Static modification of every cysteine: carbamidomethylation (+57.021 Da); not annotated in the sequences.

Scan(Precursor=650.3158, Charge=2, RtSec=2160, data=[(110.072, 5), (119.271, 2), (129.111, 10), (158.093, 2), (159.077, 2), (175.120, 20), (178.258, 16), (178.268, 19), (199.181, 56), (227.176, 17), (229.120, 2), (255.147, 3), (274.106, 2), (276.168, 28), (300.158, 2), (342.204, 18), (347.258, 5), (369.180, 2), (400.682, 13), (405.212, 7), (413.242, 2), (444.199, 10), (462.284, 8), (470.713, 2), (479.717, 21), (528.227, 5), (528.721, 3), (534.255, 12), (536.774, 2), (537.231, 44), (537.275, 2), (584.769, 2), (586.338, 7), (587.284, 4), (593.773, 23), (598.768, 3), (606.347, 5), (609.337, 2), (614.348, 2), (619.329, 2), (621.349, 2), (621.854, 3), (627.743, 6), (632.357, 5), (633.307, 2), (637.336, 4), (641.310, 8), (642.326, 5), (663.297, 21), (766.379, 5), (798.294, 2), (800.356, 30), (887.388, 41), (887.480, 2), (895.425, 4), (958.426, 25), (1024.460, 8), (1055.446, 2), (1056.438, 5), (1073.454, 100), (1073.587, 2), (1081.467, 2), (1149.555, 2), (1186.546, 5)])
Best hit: LIDASHEEETR
ID confidence: near certain
Other candidates: none close
PTMs: none | Calculated monoisotopic mass: 1298.6103 Da | Mass error: +5.2 ppm | Share of listed intensity explained: 82% | Cleavages seen: 10 of 10 | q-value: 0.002 | Source protein: Ribonuclease E (rne, Q2K9P2) | Position in protein: 6-16 | Organism: Rhizobium etli | Neutral mass: 1298.617 Da | Cleavage: one end was not made by the enzyme | Order not fixed by the main ion series: none
Explained peaks:
175.120 y1+
276.168 y2+
405.212 y3+
534.255 y4+
663.297 y5+
800.356 y6+
400.682 y6++
887.388 y7+
444.199 y7++
958.426 y8+
479.717 y8++
1073.454 y9+
537.231 y9++
1186.546 y10+
593.773 y10++
227.176 b2+
342.204 b3+
413.242 b4+
637.336 b6+
766.379 b7+
895.425 b8+
1024.460 b9+
158.093 y1-NH3+
470.713 y8-H2O++
1055.446 y9-H2O+
528.227 y9-H2O++
528.721 y9-NH3++
584.769 y10-H2O++
199.181 a2+
609.337 a6+
641.310 p-H2O++
159.077 int(AS)
229.120 int(ID)
274.106 int(DAS)
300.158 int(IDA)
110.072 Imm-H

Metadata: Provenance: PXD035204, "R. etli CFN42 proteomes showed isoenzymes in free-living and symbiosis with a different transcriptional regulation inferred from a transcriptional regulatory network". The sample was taken from Rhizobium etli CFN 42. Enzyme used for proteolysis: trypsin. The peptide ions were fragmented by HCD; the mass spectrometer was LTQ.